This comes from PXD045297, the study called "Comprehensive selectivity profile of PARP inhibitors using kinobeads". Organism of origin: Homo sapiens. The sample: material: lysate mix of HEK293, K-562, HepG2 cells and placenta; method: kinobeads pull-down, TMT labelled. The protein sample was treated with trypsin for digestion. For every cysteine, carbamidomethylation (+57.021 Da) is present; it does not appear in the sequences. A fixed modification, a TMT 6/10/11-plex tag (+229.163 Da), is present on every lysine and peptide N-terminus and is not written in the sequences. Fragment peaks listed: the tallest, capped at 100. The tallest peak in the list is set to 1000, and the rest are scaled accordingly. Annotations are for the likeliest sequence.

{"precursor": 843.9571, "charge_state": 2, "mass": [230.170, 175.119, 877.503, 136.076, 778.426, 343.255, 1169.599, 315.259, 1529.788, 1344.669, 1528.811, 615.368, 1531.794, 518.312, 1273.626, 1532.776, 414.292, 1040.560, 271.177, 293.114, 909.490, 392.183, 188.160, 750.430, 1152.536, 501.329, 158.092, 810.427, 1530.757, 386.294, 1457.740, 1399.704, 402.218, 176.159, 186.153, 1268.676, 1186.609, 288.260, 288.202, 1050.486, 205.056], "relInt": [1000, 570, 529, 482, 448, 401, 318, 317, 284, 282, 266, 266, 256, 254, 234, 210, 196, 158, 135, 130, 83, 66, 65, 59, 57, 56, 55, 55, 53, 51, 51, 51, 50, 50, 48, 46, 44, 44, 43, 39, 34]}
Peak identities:
175.119  y1
288.202  y2
518.312  y4
810.427  y6
909.490  y7
1186.609  y9
1273.626  y10
1344.669  y11
343.255  b1
414.292  b2
501.329  b3
615.368  b4
778.426  b5
877.503  b6
1040.560  b7
1169.599  b8
1268.676  b9
1399.704  b10
158.092  y1-NH3
271.177  y2-NH3
402.218  y3-NH3
315.259  a1
386.294  a2
293.114  int YE
392.183  int VYE
136.076  Y immonium
230.170  cleaved tag
Sequence: LASNYVYEVMLR
Certainty: near certain, 99%
Mods: only the fixed ones
Chemical formula: C74[13C]4H124N17[15N]O21S
Monoisotopic mass: 1685.9014 Da
Explained intensity: 81%
Backbone bonds with an ion: 11 of 11
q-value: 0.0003
Residues the ladder does not order: none